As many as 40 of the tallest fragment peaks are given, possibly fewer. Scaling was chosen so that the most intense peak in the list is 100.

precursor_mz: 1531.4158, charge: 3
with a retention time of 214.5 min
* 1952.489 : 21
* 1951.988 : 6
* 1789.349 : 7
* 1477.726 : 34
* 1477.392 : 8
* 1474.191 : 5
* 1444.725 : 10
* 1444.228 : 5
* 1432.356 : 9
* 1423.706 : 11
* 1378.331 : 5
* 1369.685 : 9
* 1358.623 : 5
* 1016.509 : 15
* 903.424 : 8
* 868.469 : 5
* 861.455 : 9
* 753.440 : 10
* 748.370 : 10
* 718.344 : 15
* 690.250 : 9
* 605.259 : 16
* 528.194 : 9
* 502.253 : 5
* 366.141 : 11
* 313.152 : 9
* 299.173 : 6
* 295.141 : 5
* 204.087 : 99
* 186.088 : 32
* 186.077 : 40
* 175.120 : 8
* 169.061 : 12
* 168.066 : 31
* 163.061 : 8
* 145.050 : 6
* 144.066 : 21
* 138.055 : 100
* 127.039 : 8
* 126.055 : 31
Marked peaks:
138.055: ox HexNAc fragment
204.087: ox HexNAc
186.077: ox HexNAc-H2O
1477.726: Y4+++ isotope
186.088: b2
168.066: ox HexNAc-2H2O
144.066: ox HexNAc fragment
1952.489: Y1++ isotope
605.259: int PSQYE
718.344: int PSQYEI
1016.509: b9
169.061: b2-NH3
366.141: ox HexHexNAc
753.440: y6
748.370: int PVFQFE
313.152: int PSQ
528.194: ox Hex2HexNAc
175.120: y1
1477.392: Y4+++
903.424: b8
299.173: b3
1951.988: Y1++
295.141: int PSQ-H2O
868.469: y7
Suggested sequence: GQIPSQYEIPVFQFEIPYFNATYVDHNLITR with an N-glycan of about 892 Da, composition not settled
Confidence: fairly confident
Observed mass: 4591.226 Da

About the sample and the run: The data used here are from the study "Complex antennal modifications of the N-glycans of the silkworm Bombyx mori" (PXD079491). Sample source (organism): Bombyx mori. Sample conditions: extract: HILIC glycopeptide enrichment, trypsin in-solution digest. Proteins were subjected to digestion with trypsin. Tandem mass spectra were obtained on Q Exactive HF by means of HCD fragmentation.